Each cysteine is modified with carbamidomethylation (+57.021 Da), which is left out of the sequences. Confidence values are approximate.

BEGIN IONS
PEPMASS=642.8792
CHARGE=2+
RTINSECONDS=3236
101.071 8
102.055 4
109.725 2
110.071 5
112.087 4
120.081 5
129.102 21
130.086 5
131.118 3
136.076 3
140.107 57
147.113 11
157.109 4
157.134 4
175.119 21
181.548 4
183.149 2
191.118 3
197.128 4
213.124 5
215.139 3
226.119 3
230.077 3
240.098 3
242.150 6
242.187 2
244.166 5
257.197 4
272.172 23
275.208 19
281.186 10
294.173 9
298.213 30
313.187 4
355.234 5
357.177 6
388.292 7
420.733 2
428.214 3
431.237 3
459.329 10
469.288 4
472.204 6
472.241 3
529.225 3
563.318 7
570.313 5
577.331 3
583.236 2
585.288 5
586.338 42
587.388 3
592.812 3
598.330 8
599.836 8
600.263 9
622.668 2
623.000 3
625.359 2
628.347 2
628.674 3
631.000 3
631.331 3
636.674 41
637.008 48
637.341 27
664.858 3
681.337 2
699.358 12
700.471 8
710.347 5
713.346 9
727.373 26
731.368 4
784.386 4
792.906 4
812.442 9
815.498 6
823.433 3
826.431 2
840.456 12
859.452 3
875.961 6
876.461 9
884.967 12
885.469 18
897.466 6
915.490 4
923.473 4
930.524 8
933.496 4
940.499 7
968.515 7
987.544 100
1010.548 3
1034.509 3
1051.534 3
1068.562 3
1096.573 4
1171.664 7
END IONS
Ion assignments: {"101.07": "imm. Q", "129.10": "y1-H2O", "130.09": "y1-NH3", "147.11": "y1", "257.20": "y2-H2O", "275.21": "y2", "281.19": "b2-NH3", "298.21": "b2", "313.19": "internal LQA", "355.23": "b3", "357.18": "internal K(+56.03)GD", "388.29": "y3", "428.21": "internal DLQA", "459.33": "y4", "472.20": "internal K(+56.03)GDD", "577.33": "y10-H2O++", "585.29": "b5", "586.34": "y10++", "587.39": "y5", "700.47": "y6", "815.50": "y7", "826.43": "b7", "897.47": "b8", "930.52": "y8", "987.54": "y9", "1010.55": "b9", "1171.66": "y10"}
Call: LK(+56.03)GDDLQAIKK
Est. probability: 90%
PTMs: propionylation on K2
Molecular formula: C57H101N15O18
Error: -0.8 ppm
Intensity explained: 38%
Bond coverage: 10 of 10
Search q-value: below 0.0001
Taxon: Homo sapiens
Precursor neutral mass: 1283.744 Da
Order taken from the database: none

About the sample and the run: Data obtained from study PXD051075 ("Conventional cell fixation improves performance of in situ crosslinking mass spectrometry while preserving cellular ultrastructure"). Species in the dataset: Escherichia coli and Homo sapiens. The sample: strain: A549; material: cells; treatment: 4% formaldehyde fixation; dose: 1 mM labeling reagent; time: 30 min labeling; medium: Ham's F-12K with 10% FBS. Cleavage enzyme: trypsin. Precursors were fragmented using HCD; instrument: Orbitrap Eclipse.